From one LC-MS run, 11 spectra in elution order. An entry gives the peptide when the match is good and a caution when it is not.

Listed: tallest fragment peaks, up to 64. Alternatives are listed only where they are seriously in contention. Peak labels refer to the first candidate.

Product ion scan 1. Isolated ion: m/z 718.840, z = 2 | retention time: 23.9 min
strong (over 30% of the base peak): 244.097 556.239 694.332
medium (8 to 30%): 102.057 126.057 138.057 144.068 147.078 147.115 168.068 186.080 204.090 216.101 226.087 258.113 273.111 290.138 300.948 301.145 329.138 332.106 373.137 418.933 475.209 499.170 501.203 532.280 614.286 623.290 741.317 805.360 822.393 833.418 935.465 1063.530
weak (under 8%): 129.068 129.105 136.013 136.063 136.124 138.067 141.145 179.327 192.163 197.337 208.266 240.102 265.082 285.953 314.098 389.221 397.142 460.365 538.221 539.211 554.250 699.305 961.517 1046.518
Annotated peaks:
y1 +K: 147.115
y3 +NQ: 389.221
y5 +SM[+15.9949]: 623.290
y6 +A: 694.332
y7 +Q: 822.393
y8 +I: 935.465
y9 +Q: 1063.530
y9²⁺: 532.280
b2 +NE: 244.097
b3 +E: 373.137
b4 +Q: 501.203
b5 +I: 614.286
y1-H2O: 129.105
y7-NH3: 805.360
y9-NH3: 1046.518
b2-H2O: 226.087
a2: 216.101
immonium E: 102.057
Possible identities:
1. NEEQIQASM[+15.9949]NQK at M+1 (99%)
Mods: oxidation on M9

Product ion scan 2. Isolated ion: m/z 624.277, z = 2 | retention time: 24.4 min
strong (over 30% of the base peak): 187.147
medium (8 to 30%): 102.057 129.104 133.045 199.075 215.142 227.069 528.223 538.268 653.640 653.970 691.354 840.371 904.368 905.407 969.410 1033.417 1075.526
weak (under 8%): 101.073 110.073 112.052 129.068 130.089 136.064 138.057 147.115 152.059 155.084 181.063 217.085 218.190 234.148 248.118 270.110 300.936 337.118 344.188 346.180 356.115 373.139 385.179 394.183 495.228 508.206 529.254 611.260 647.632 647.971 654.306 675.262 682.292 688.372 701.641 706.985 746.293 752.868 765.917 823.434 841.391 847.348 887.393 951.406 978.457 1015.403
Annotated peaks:
y1 +K: 147.115
y4 +SMM[+31.9898]: 528.223
y5 +M[+15.9949]: 675.262
y6 +A: 746.293
y7 +T: 847.348
y8 +G: 904.368
y9 +E: 1033.417
b2 +TI: 215.142
b3 +E: 344.188
y1-H2O: 129.104
y1-NH3: 130.089
y5-CH4SO: 611.260
y8-CH4SO: 840.371
y9-CH4SO: 969.410
y9-H2O: 1015.403
y9-H2O²⁺: 508.206
a2: 187.147
immonium E: 102.057
Possible identities:
1. TIEGTAM[+15.9949]SMM[+31.9898]K (45%)
2. TIEGTAM[+15.9949]SM[+31.9898]MK (40%)

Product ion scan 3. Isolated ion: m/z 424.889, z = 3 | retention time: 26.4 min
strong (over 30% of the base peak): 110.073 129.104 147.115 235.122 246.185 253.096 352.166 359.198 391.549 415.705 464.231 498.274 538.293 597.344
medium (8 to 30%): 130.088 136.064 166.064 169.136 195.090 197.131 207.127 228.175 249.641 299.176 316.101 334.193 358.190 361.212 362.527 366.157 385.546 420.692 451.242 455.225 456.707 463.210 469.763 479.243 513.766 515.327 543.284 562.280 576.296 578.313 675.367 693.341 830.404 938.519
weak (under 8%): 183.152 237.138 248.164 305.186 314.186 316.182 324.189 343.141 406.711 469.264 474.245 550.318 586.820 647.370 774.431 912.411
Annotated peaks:
y1 +K: 147.115
y2 +T: 248.164
y8²⁺: 469.264
b6²⁺: 343.141
b8 +VQ: 912.411
b8²⁺: 456.707
y1-H2O: 129.104
y1-NH3: 130.088
immonium H: 110.073
Possible identities:
1. [-18.0106]-ESHPHDVQITK (25%)

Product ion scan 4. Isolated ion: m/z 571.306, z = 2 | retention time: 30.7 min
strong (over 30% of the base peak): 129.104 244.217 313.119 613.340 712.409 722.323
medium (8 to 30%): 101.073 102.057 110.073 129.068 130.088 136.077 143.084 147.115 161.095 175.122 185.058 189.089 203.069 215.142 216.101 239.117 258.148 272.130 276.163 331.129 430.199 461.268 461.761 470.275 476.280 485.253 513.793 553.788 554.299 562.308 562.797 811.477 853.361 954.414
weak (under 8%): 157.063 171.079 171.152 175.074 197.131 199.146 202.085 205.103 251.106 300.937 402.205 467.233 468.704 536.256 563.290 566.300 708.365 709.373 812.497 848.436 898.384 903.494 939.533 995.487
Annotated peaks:
y1 +K: 147.115
y2 +E: 276.163
y4 +SI: 476.280
y5 +H: 613.340
y6 +V: 712.409
y7 +V: 811.477
y8 +Q: 939.533
y8²⁺: 470.275
y9²⁺ +S: 513.793
b2 +N[+0.9840]S: 203.069
b3 +Q: 331.129
b4 +V: 430.199
b9: 995.487
y1-H2O: 129.104
y1-NH3: 130.088
y2-H2O: 258.148
y8-H2O²⁺: 461.268
y8-NH3²⁺: 461.761
b2-H2O: 185.058
b3-H2O: 313.119
b8-H2O: 848.436
a2: 175.074
a4: 402.205
precursor-NH3²⁺: 562.797
internal-VV-CO: 171.152
internal-VV: 199.146
internal-SQ: 216.101
internal-HSIE: 467.233
immonium Q: 101.073
immonium E: 102.057
immonium H: 110.073
Possible identities:
1. N[+0.9840]SQVVHSIEK (99%)
Mods: deamidation on N1

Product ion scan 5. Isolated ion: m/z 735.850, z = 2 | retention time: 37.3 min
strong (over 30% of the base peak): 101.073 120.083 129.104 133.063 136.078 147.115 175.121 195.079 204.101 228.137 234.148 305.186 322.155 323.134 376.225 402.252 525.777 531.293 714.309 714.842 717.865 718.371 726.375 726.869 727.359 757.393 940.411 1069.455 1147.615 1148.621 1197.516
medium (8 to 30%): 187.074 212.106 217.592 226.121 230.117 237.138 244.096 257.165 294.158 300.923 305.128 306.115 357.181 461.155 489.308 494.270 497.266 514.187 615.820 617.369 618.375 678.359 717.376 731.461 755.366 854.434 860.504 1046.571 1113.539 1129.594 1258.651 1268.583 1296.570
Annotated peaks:
y1 +R: 175.121
y3 +QV: 402.252
y4 +E: 531.293
y6 +PE: 757.393
y10²⁺: 615.820
b4: 461.155
b6 +PR: 714.309
b8 +PE: 940.411
b9 +E: 1069.455
b10 +Q: 1197.516
y2-NH3: 257.165
y8-NH3²⁺: 497.266
y9-NH3²⁺: 525.777
internal-EQV: 357.181
immonium Q: 101.073
immonium Y: 136.078
Possible identities:
1. C[+39.9949]PYGPRPEEQVR (70%)

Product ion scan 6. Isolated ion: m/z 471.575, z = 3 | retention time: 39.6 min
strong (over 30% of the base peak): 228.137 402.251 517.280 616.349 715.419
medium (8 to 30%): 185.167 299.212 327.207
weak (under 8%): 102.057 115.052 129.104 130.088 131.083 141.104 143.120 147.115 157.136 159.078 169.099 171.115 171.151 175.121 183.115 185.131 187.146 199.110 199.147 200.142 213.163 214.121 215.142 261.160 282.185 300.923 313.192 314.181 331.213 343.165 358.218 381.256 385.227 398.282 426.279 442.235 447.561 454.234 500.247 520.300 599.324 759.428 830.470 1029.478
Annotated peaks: no assignments
Possible identities: no reliable match

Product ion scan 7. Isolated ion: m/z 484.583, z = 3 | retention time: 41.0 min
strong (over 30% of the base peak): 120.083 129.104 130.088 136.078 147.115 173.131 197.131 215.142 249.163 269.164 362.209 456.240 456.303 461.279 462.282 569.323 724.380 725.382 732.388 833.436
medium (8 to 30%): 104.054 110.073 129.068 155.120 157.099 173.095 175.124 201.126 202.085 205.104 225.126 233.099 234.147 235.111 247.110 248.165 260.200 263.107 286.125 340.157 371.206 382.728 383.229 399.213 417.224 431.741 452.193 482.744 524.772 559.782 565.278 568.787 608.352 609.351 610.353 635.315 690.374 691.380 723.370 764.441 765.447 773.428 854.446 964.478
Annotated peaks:
y1 +R: 175.124
y3 +SH: 399.213
y4 +G: 456.240
y5 +I: 569.323
y6 +Y: 732.388
y7 +T: 833.436
y7²⁺: 417.224
y8 +M: 964.478
y8²⁺: 482.744
y10²⁺ +AT: 568.787
b3 +GGS: 202.085
y10-H2O²⁺: 559.782
immonium M: 104.054
immonium H: 110.073
immonium Y: 136.078
Possible identities:
1. GGSIATMTYIGSHR at M+1 (99%)
Mods: none

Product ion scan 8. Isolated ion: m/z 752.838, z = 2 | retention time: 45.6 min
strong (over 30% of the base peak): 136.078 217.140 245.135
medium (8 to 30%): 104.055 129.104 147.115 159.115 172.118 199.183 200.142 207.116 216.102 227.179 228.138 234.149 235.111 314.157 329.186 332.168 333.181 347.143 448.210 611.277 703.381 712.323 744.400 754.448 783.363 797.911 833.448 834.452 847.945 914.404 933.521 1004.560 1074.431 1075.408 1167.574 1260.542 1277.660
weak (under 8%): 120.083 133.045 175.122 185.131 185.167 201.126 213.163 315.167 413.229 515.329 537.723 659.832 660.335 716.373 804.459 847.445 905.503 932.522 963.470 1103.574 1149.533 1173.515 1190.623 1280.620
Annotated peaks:
y1 +K: 147.115
y3 +GE: 333.181
y4 +N[+0.9840]: 448.210
y5 +Y: 611.277
y6 +T: 712.323
y7 +A: 783.363
y8 +M: 914.404
y9 +C[+57.0215]: 1074.431
y9²⁺: 537.723
y10 +V: 1173.515
y11 +S: 1260.542
b2 +MI: 245.135
b3 +S: 332.168
y1-H2O: 129.104
b3-H2O: 314.157
b4-H2O: 413.229
a2: 217.140
internal-IS: 201.126
internal-SVC[+57.0215]: 347.143
immonium M: 104.055
immonium C(cam): 133.045
immonium Y: 136.078
Possible identities:
1. MISVC[+57.0215]MATYN[+0.9840]GEK (99%)
Mods: carbamidomethylation on C5 and deamidation on N10

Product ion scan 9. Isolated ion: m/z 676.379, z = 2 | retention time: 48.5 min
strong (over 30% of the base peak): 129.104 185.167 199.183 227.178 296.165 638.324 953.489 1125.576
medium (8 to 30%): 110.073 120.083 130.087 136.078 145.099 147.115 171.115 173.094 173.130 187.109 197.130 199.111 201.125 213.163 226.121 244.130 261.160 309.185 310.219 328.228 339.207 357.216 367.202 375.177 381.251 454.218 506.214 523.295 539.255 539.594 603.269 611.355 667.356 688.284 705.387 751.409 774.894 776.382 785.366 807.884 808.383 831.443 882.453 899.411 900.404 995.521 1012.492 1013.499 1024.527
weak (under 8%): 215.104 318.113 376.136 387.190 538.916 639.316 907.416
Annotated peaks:
y1 +K: 147.115
y4 +NYV: 523.295
y5 +N[+0.9840]: 638.324
y6 +I: 751.409
y7 +M: 882.453
y8 +A: 953.489
y9 +A: 1024.527
y10 +T: 1125.576
b2 +II: 227.178
b3 +T: 328.228
y1-H2O: 129.104
y1-NH3: 130.087
b3-H2O: 310.219
b4-H2O: 381.251
a2: 199.183
internal-TAA-H2O: 226.121
internal-TAA: 244.130
internal-ITAA: 357.216
internal-TAAM: 375.177
immonium Y: 136.078
Possible identities:
1. IITAAMIN[+0.9840]NYVK (95%)
Mods: deamidation on N8

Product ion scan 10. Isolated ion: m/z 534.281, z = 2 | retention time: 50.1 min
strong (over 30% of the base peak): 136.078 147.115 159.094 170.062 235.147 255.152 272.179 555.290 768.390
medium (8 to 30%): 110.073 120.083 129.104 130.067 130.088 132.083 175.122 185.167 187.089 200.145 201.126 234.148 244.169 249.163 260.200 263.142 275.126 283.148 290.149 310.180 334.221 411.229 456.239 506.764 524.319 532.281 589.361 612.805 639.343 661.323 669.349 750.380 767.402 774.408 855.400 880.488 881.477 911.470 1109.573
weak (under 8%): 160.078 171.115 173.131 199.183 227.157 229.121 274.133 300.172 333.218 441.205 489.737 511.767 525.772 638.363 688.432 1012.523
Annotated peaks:
y1 +K: 147.115
y2 +Y: 310.180
y3 +T: 411.229
y4 +L: 524.319
y5 +N[+0.9840]: 639.343
y6 +E: 768.390
y7 +L: 881.477
b2 +WL: 300.172
y1-H2O: 129.104
y1-NH3: 130.088
y6-H2O: 750.380
a2: 272.179
precursor-NH3²⁺: 525.772
immonium Y: 136.078
immonium W: 159.094
Possible identities:
1. WLEN[+0.9840]LTYK (98%)
Mods: deamidation on N4

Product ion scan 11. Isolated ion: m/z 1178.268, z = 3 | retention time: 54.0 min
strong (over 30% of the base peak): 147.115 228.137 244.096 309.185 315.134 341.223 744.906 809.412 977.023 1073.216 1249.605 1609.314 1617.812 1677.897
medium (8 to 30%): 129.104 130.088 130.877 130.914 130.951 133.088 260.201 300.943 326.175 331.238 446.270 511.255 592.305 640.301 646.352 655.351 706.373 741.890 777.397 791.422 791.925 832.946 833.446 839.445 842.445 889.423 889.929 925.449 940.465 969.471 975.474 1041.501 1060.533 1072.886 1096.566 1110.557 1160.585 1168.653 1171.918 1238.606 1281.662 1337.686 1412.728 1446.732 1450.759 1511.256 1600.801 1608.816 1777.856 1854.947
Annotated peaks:
y1 +K: 147.115
y2 +L: 260.201
y3 +A: 331.238
y4 +D: 446.270
y6 +AE: 646.352
y7 +M: 777.397
y8 +Y: 940.465
y9 +T: 1041.501
y11 +AH: 1249.605
y15: 1617.812
y15²⁺: 809.412
y16 +C[+57.0215]: 1777.856
y16²⁺: 889.423
y18²⁺ +TA: 975.474
y20²⁺ +AV: 1060.533
y24²⁺: 1281.662
y27²⁺ +SN[+0.9840]K: 1446.732
y28²⁺ +E: 1511.256
y30²⁺ +PV: 1609.314
y30³⁺: 1073.216
b2 +NE: 244.096
b3 +A: 315.134
b5 +PV: 511.255
b6 +E: 640.301
b13: 1412.728
b15²⁺ +AV: 791.925
b16²⁺ +T: 842.445
y1-H2O: 129.104
y1-NH3: 130.088
y30-NH3²⁺: 1600.801
b16-H2O²⁺: 833.446
precursor-H2O³⁺: 1171.918
internal-PVE: 326.175
y16²⁺ 13C: 889.929
Possible identities:
1. NEAPVESN[+0.9840]KPFVVAVTAC[+57.0215]PTGIAHTYMAEDALK at M+1 (70%)
2. NEAPVESNKPFVVAVTAC[+57.0215]PTGIAHTYMAEDALK at M+2 (15%)

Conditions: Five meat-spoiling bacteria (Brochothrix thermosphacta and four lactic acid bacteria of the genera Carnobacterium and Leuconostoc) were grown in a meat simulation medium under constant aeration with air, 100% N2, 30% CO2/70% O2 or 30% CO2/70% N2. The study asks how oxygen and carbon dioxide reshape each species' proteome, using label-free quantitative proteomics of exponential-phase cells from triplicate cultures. Sample conditions: material: bacterial cells; medium: meat simulation medium; time: exponential growth phase. The sample was digested using trypsin. MS instrument: Q Exactive HF-X | fragmentation: HCD.